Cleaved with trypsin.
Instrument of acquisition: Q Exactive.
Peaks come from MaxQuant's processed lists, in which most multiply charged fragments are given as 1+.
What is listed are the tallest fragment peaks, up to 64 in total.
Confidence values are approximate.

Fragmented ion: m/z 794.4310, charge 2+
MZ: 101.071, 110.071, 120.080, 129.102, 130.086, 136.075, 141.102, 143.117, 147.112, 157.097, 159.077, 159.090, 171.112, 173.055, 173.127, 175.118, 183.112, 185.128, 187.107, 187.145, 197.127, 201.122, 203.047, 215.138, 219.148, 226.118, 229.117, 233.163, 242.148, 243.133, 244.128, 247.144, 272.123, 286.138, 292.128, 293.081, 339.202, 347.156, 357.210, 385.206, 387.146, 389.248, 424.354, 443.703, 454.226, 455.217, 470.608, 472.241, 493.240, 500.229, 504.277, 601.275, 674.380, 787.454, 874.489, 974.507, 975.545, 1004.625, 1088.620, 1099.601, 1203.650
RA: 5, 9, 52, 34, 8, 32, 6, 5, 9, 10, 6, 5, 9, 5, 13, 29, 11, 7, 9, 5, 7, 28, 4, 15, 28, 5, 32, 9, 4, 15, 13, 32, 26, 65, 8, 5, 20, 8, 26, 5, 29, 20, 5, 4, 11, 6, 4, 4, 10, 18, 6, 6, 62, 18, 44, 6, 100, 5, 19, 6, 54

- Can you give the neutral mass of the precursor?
  Neutral mass: 1586.847 Da; formula: (m/z − 1.00728) × 2.

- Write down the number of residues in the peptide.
  A total of 15 residues.

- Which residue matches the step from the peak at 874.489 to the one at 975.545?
  The match is threonine (T): gap 101.056, residue mass 101.048.

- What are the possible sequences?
  IDGVDITSIGLDTLR
Probability: 99%

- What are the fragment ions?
  129.102 internal GV-CO, 143.117 internal IG-CO, 157.097 internal GV, 171.112 internal IG, 173.055 internal DG, 175.118 y1, 187.145 internal IT-CO, 197.127 internal IT-H2O, 201.122 a2, 215.138 internal IT, 229.117 b2, 272.123 internal DGV, 286.138 b3, 357.210 a4, 385.206 b4, 387.146 internal DGVD, 389.248 y3, 500.229 b5, 504.277 y4, 674.380 y6, 787.454 y7, 874.489 y8, 975.545 y9, 1088.620 y10, 1203.650 y11

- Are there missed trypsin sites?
  The peptide contains none.

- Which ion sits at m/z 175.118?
  m/z 175.118 is due to y1, that is, the last residue (R), charge 1+.

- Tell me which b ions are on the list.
  b2, b3, b4 and b5.